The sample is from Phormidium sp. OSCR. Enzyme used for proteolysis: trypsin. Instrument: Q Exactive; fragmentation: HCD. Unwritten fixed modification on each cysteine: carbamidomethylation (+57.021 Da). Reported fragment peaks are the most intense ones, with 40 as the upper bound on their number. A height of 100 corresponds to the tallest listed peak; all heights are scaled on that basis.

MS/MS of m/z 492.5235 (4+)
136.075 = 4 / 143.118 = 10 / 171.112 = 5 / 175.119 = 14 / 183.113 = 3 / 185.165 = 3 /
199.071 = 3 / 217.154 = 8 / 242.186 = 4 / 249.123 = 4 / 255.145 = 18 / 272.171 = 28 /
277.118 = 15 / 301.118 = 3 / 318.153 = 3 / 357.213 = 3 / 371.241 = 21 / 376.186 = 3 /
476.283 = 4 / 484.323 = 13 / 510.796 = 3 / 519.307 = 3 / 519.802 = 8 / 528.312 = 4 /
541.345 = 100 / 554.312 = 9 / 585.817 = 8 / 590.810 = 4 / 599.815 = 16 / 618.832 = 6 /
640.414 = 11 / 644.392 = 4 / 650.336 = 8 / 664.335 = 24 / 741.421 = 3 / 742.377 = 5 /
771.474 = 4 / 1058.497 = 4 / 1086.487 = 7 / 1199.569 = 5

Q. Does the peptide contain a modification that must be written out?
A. Yes, the peptide carries deamidation on Q11.

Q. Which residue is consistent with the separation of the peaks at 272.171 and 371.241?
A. They sit 99.070 apart, and that matches valine (V) (residue mass 99.068).

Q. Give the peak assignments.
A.
175.119 → y1 +R
272.171 → y2 +P
371.241 → y3 +V
484.323 → y4 +I
541.345 → y5 +G
640.414 → y6 +V
242.186 → b2 +KL
357.213 → b3 +D
741.421 → b6 +EVR
476.283 → b8^2 +PI
519.802 → b9^2 +S
599.815 → b10^2 +C
664.335 → b11^2 +Q[+0.9840]
742.377 → b13^2 +VG
255.145 → y2-17
510.796 → b9-18^2
590.810 → b10-18^2
143.118 → int(GI-28)
171.112 → int(GI)

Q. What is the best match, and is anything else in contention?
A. KLDEVRPISCQ[+0.9840]VGIVPR
Assignment confidence: 0.99
Alternatives: nothing close

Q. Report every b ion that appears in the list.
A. b2, b3, b6, b8, b9, b10, b11 and b13.